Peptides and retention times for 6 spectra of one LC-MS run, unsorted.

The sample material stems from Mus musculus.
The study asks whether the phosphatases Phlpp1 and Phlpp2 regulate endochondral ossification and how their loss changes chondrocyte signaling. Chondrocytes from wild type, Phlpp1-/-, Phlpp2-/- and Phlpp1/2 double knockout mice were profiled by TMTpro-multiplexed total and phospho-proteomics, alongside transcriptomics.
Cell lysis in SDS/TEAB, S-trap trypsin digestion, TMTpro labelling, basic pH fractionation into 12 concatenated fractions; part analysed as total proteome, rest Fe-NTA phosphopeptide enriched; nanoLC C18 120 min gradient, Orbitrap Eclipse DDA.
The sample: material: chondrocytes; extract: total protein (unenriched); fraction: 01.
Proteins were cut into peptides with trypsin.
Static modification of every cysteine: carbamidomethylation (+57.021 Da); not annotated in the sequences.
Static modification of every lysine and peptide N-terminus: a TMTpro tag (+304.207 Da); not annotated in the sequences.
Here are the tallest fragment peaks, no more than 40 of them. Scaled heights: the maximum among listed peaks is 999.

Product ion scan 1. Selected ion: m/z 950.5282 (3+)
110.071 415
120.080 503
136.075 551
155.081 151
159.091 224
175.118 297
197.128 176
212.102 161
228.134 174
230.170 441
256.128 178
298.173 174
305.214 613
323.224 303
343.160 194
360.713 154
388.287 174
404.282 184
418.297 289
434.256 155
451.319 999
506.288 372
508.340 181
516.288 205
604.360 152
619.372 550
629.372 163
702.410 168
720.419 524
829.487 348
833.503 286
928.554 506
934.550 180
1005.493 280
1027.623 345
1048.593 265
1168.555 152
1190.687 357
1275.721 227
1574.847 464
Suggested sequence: NSITLTNLNPGTEYVVSIIAVNGR
Confidence in the match: 0.99
Peak assignments: intact tag (305.21), immonium Y (136.08), b(3) (619.37), b(4) (720.42), y(9) (928.55), y(15) (1574.85), b(2) (506.29), y(11) (1190.69), y(8) (829.49), y(10) (1027.62), y(1) (175.12), b(5) (833.50), b(7) (1048.59), b(9) (1275.72), y(5) (516.29), b(6) (934.55), int PGT (256.13), int NL (228.13), b(4)-18 (702.41), y(6) (629.37), int NP (212.10), int PG (155.08)
Eluted at 120.7 min

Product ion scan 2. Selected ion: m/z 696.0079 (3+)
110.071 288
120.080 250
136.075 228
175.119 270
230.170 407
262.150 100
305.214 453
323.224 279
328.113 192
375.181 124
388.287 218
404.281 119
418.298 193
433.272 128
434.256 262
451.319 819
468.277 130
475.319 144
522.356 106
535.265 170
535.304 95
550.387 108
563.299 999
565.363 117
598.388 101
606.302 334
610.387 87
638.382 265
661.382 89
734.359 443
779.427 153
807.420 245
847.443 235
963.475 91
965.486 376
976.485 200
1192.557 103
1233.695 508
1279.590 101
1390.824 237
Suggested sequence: EEPFSSEEIQACLSR
Confidence in the match: 0.99
Peak assignments: b(2) (563.30), intact tag (305.21), y(6) (734.36), y(5) (606.30), y(1) (175.12), b(1) (434.26), immonium F (120.08), b(4) (807.42), y(7) (847.44), y(8) (976.49), y(4) (535.27), a(4) (779.43), y(10) (1192.56), y(11) (1279.59), y(2) (262.15), a(2) (535.30), b(6)-18 (963.48)
Eluted at 85.6 min

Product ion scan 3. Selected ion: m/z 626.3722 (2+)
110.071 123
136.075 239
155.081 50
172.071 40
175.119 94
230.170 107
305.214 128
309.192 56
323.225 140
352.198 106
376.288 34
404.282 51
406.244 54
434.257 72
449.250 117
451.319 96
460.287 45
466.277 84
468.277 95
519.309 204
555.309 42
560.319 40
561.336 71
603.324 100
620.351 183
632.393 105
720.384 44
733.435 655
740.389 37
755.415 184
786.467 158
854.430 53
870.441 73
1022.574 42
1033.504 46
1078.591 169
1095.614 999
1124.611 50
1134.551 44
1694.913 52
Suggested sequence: VDIPGPPPR
Confidence in the match: 0.99
Peak assignments: y(7) (733.44), b(2) (519.31), y(6) (620.35), b(5) (786.47), intact tag (305.21), y(4)-17 (449.25), y(3)-17 (352.20), b(3) (632.39), y(6)-17 (603.32), y(1) (175.12), y(4) (466.28), b(1) (404.28), a(1) (376.29)
Eluted at 67.5 min

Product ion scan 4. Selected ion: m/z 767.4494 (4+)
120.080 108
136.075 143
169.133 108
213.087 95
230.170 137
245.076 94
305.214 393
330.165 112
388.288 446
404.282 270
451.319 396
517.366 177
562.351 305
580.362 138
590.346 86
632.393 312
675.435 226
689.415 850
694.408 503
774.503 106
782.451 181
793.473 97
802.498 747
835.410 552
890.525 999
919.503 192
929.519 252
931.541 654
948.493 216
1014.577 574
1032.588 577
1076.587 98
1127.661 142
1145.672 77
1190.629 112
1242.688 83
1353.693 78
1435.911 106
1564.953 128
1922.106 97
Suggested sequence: VIDGLETLDELEKLPVNEK
Confidence in the match: 0.99
Peak assignments: y(5) (890.53), b(4) (689.42), b(5) (802.50), b(6) (931.54), b(7) (1032.59), b(7)-18 (1014.58), y(3) (694.41), y(1) (451.32), intact tag (305.21), b(3) (632.39), y(2)-18 (562.35), b(1) (404.28), int LEK (675.44), b(2) (517.37), b(8)-18 (1127.66), y(2) (580.36), y(8) (1564.95), int TLD (330.17), y(7) (1435.91), a(5) (774.50), y(4) (793.47), y(11) (1922.11), int DE (245.08), b(9)-18 (1242.69), b(8) (1145.67)
Probably co-isolated: ATENDIYNFFSPLNPVR [z=3] - y(7) (782.45), b(5) (835.41), y(8) (929.52), b(6) (948.49), y(9) (1076.59), y(10) (1190.63), y(11) (1353.69)
Eluted at 118.3 min

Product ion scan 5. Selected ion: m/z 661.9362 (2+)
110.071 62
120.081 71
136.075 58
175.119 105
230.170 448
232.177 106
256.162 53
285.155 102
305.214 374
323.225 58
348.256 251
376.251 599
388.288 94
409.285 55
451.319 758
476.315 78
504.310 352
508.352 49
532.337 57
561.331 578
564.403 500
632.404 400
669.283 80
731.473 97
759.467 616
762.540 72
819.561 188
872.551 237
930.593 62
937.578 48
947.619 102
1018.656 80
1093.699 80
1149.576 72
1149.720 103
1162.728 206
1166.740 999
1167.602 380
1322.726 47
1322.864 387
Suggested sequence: AQGVVLK
Confidence in the match: 0.98
Peak assignments: y(1) (451.32), b(5) (759.47), b(1) (376.25), b(3) (561.33), y(2) (564.40), prec (1322.86), intact tag (305.21), b(2) (504.31), a(1) (348.26), b(6) (872.55), y(5) (819.56), int QGV (285.16), y(6) (947.62), a(5) (731.47), a(2) (476.32), y(4) (762.54), y(6)-17 (930.59)
Eluted at 66.5 min

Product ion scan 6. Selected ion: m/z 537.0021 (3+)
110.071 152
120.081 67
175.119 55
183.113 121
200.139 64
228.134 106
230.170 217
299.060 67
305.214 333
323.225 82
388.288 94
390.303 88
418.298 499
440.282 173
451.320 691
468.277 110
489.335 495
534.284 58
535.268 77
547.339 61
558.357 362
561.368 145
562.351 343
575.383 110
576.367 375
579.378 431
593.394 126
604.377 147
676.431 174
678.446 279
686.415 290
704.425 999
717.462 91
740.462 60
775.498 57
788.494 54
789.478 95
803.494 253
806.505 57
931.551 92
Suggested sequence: LASQVQVQK
Confidence in the match: 0.99
Peak assignments: b(4) (704.43), y(1) (451.32), b(1) (418.30), b(2) (489.34), y(2) (579.38), b(3) (576.37), b(3)-18 (558.36), y(2)-17 (562.35), intact tag (305.21), b(4)-18 (686.42), y(3) (678.45), b(5) (803.49), a(4) (676.43), y(2)-18 (561.37), int QV (228.13), y(4)-17 (789.48), b(6) (931.55), a(1) (390.30), int QV-28 (200.14), y(4) (806.51), a(5) (775.50), y(4)-18 (788.49)
Eluted at 66.6 min